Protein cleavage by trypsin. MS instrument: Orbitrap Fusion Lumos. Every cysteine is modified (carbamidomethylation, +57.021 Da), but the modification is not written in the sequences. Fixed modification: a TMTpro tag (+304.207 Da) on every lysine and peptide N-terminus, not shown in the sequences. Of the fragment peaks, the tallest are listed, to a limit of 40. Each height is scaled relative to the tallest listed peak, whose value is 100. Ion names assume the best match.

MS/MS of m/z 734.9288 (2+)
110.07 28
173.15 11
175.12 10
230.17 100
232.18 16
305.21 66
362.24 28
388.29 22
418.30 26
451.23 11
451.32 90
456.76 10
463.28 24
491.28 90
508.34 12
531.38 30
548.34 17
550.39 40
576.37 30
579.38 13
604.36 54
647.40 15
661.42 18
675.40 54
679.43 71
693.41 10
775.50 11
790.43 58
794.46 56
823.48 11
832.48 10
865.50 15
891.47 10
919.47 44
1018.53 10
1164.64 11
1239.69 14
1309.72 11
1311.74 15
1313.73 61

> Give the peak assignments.
* 305.21 = intact tag
* 362.24 = b(1)
* 451.32 = y(1)
* 463.28 = a(2)
* 491.28 = b(2)
* 550.39 = y(2)
* 576.37 = a(3)
* 604.36 = b(3)
* 647.40 = a(4)
* 661.42 = y(3)-H2O
* 675.40 = b(4)
* 679.43 = y(3)
* 790.43 = b(5)
* 794.46 = y(4)
* 865.50 = y(5)
* 891.47 = a(6)
* 919.47 = b(6)
* 1018.53 = b(7)

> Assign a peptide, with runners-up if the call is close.
GELAN[+0.9840]EVK, 99%

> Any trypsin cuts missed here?
The peptide contains none.

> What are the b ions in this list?
b1, b2, b3, b4, b5, b6 and b7.

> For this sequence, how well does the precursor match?
The computed m/z is 734.9288; the error is therefore 0.0 ppm.

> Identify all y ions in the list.
y1, y2, y3, y4 and y5.